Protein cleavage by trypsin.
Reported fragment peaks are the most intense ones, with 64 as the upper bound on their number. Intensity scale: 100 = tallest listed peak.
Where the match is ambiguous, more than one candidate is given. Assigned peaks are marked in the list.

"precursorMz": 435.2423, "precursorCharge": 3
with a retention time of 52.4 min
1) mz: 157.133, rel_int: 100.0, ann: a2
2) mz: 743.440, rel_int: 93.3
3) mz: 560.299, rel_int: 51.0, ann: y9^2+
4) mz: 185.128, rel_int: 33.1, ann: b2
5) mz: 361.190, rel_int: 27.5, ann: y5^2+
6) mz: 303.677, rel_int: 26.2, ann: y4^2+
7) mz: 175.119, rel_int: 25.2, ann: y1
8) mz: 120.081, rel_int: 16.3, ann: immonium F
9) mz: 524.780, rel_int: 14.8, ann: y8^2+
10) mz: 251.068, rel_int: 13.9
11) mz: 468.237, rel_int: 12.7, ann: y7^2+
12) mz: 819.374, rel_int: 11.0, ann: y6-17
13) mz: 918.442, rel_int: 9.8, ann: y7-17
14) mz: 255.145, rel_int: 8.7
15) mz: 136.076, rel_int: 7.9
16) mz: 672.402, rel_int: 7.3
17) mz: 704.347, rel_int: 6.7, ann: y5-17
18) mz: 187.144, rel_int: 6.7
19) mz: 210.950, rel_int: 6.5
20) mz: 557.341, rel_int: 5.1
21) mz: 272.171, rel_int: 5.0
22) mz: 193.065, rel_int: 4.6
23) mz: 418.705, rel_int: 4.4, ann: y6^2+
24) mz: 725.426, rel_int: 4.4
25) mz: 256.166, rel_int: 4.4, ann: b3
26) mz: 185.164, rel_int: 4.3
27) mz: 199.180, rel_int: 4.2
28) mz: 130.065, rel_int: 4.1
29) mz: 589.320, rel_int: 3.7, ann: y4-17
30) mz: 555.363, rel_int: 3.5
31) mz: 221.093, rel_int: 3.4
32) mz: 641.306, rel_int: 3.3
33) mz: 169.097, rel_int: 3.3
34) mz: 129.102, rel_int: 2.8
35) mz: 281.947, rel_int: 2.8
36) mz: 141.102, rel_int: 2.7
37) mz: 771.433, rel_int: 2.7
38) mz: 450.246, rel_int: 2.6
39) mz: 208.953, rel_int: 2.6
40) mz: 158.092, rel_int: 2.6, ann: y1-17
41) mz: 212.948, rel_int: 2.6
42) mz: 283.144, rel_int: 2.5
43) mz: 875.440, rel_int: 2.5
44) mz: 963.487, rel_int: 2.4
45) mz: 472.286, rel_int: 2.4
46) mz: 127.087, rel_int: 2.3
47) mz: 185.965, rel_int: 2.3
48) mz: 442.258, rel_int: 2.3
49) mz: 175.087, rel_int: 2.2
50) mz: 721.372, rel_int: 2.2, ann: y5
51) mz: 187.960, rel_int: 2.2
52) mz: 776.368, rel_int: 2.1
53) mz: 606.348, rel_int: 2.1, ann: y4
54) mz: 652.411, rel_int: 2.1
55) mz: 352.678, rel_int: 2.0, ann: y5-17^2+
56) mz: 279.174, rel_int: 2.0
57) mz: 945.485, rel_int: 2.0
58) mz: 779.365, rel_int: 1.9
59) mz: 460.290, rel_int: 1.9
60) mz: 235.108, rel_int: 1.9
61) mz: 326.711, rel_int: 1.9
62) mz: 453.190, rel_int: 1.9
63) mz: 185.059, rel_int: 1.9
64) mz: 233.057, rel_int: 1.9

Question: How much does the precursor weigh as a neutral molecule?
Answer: (m/z − 1.00728) × 3 = 1302.705 Da.

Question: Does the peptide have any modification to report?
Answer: No, none.

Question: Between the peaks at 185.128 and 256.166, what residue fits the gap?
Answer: For a gap of 71.038, the match is alanine (A), with residue mass 71.037.

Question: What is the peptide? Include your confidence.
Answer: AIAIVDDFQRR, probability 99%